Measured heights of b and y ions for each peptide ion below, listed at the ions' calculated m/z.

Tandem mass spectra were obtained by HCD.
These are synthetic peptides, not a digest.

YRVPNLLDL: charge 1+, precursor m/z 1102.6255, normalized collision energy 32
```text
320.172(15%) (b2)
419.240(12%) (b3)
630.336(4%) (b5)
684.393(18%) (y6)
743.420(3%) (b6)
783.461(6%) (y7)
856.504(8%) (b7)
939.562(2%) (y8)
971.531(100%) (b8)
```

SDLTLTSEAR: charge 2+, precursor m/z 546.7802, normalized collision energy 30
```text
175.119(17%) (y1)
203.066(28%) (b2)
246.156(22%) (y2)
282.143(3%) (y5(2+))
316.150(25%) (b3)
375.199(4%) (y3)
389.209(3%) (y7(2+))
417.198(27%) (b4)
445.751(2%) (y8(2+))
462.231(30%) (y4)
530.282(6%) (b5)
563.278(100%) (y5)
631.330(4%) (b6)
676.362(87%) (y6)
718.362(10%) (b7)
777.410(75%) (y7)
890.494(12%) (y8)
```

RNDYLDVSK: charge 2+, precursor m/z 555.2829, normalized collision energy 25
```text
147.113(23%) (y1)
234.145(46%) (y2)
271.151(1%) (b2)
333.213(48%) (y3)
386.178(16%) (b3)
389.180(3%) (b6(2+))
438.714(1%) (b7(2+))
448.240(6%) (y4)
482.230(6%) (b8(2+))
549.242(6%) (b4)
561.324(2%) (y5)
662.326(9%) (b5)
724.388(11%) (y6)
777.353(100%) (b6)
876.421(54%) (b7)
953.457(2%) (y8)
963.453(32%) (b8)
```

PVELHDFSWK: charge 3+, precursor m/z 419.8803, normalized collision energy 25
```text
147.113(27%) (y1)
197.128(22%) (b2)
288.661(34%) (b5(2+))
326.171(11%) (b3)
333.192(8%) (y2)
346.174(42%) (b6(2+))
410.193(17%) (y6(2+))
419.708(12%) (b7(2+))
439.255(13%) (b4)
463.224(11%) (b8(2+))
466.735(25%) (y7(2+))
531.256(38%) (y8(2+))
567.293(23%) (y4)
580.790(100%) (y9(2+))
682.320(42%) (y5)
819.378(11%) (y6)
925.441(14%) (b8)
932.462(7%) (y7)
```

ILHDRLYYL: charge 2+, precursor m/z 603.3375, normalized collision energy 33
```text
132.102(12%) (y1)
227.175(9%) (b2)
295.165(21%) (y2)
318.185(9%) (b5(2+))
364.234(7%) (b3)
374.727(13%) (b6(2+))
456.259(17%) (b7(2+))
490.253(100%) (y7(2+))
537.790(6%) (b8(2+))
546.795(14%) (y8(2+))
635.362(11%) (b5)
727.414(17%) (y5)
748.446(13%) (b6)
842.441(53%) (y6)
911.510(32%) (b7)
979.500(87%) (y7)
1074.573(7%) (b8)
1092.584(19%) (y8)
```

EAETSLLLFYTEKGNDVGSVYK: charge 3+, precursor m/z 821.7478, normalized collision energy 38
```text
147.113(45%) (y1)
201.087(54%) (b2)
310.176(100%) (y2)
330.130(10%) (b3)
409.245(14%) (y3)
496.277(13%) (y4)
533.780(8%) (y10(2+))
553.298(38%) (y5)
598.301(2%) (y11(2+))
648.825(11%) (y12(2+))
652.366(41%) (y6)
730.357(14%) (y13(2+))
767.393(11%) (y7)
803.891(14%) (y14(2+))
860.433(7%) (y15(2+))
881.436(9%) (y8)
916.975(6%) (y16(2+))
938.458(48%) (y9)
1066.553(22%) (y10)
1067.557(10%) (y19(2+))
1195.595(12%) (y11)
1296.643(25%) (y12)
1459.706(18%) (y13)
1606.775(9%) (y14)
1719.859(4%) (y15)
```

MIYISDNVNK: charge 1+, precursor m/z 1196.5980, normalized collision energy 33
```text
147.113(2%) (y1)
245.132(52%) (b2)
261.156(31%) (y2)
360.224(13%) (y3)
408.195(100%) (b3)
474.267(36%) (y4)
521.279(20%) (b4)
589.294(17%) (y5)
608.311(6%) (b5)
676.326(47%) (y6)
723.338(9%) (b6)
789.410(18%) (y7)
837.381(8%) (b7)
936.450(16%) (b8)
952.473(21%) (y8)
```

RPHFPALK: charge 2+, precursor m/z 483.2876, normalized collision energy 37
```text
147.113(100%) (y1)
254.161(33%) (b2)
260.197(37%) (y2)
269.648(39%) (b4(2+))
318.174(41%) (b5(2+))
331.234(5%) (y3)
353.693(45%) (b6(2+))
391.220(34%) (b3)
405.237(4%) (y7(2+))
428.287(28%) (y4)
538.288(96%) (b4)
575.355(7%) (y5)
635.341(9%) (b5)
706.378(90%) (b6)
819.462(24%) (b7)
```

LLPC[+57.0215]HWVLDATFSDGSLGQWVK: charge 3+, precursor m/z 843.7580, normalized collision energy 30
```text
147.113(56%) (y1)
227.175(51%) (b2)
432.261(35%) (y3)
567.792(16%) (b9(2+))
617.341(53%) (y5)
730.425(20%) (y6)
817.457(16%) (y7)
874.478(77%) (y8)
989.505(43%) (y9)
1076.537(100%) (y10)
1205.614(14%) (b10)
1223.605(43%) (y11)
```